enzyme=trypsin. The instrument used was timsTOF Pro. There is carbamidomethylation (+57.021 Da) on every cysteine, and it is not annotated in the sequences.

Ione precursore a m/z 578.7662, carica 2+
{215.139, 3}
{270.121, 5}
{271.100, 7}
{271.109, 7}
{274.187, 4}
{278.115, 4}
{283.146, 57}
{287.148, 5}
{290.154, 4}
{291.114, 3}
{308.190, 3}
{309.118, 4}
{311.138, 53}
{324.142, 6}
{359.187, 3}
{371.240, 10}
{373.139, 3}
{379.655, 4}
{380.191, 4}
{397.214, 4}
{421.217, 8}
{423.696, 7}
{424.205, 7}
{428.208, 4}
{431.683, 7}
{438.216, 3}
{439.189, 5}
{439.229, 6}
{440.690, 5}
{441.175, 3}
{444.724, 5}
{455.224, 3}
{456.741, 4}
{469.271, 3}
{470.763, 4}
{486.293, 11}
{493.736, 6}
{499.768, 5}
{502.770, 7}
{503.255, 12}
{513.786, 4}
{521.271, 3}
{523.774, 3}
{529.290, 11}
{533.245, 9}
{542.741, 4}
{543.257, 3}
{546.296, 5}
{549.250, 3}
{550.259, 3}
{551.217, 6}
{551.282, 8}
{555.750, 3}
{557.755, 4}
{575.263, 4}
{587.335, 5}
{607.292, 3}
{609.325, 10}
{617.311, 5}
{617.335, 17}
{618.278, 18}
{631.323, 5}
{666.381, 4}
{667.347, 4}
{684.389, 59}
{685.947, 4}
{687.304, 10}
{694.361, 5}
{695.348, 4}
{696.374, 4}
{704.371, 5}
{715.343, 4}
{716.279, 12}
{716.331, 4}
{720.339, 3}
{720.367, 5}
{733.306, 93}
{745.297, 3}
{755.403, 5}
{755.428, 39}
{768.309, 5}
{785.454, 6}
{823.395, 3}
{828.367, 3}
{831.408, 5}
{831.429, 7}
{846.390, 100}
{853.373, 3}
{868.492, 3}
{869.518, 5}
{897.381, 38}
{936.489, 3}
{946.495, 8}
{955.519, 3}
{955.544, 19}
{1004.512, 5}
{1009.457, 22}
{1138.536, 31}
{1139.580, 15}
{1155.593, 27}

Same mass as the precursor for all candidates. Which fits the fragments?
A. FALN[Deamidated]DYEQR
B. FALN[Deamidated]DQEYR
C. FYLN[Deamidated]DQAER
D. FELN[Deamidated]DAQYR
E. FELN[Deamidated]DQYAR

C, namely FYLN[Deamidated]DQAER. Match counts for b and y ions: 1 for A, 1 for B, 8 for C, 1 for D and 1 for E.

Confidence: 99%
Interpreted peaks:
* 283.146 = a2
* 311.138 = b2
* 423.696 = y7²⁺
* 503.255 = y4
* 618.278 = y5
* 716.279 = y6-NH3
* 733.306 = y6
* 846.390 = y7
* 853.373 = b7
* 1009.457 = y8